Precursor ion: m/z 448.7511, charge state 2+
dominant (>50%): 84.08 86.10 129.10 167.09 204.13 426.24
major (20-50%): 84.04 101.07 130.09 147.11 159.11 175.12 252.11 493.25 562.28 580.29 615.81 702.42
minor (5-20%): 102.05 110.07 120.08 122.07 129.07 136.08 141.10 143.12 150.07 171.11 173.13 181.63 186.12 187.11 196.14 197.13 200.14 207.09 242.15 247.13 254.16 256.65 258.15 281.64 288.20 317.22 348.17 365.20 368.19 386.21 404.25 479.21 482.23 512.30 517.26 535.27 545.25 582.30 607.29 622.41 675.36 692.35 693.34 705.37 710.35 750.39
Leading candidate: H[Carbamidomethyl]GLQSLGK (65%); or [Carbamidomethyl]-HGLQSLGK (25%)
Neutral mass: 895.488 Da
Explained peaks (first sequence): y1 at 147.11 | y2 at 204.13 | y3 at 317.22 | y4 at 404.25 | y7 at 702.42 | b2 at 252.11 | b3 at 365.20 | b4 at 493.25 | b4++ at 247.13 | b5 at 580.29 | b7 at 750.39 | y1-H2O at 129.10 | y1-NH3 at 130.09 | y2-H2O at 186.12 | y2-NH3 at 187.11 | y5-NH3++ at 258.15 | b5-H2O at 562.28 | b5-H2O++ at 281.64 | b6-H2O at 675.36 | a1 at 167.09 | GL-CO internal at 143.12 | GL internal at 171.11 | LQ internal at 242.15 | GLQS internal at 386.21 | immonium Q-NH3 at 84.04 | immonium K-NH3 at 84.08 | immonium L/I at 86.10 | immonium Q at 101.07 | immonium H at 110.07

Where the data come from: The analysed material came from Mus musculus. Experimental condition: material: keratinocytes; genotype: Cre-inducible TurboID-MAP3K1 transgenic. Protease used: trypsin. The measurements used Orbitrap Eclipse as the mass spectrometer and HCD for fragmentation.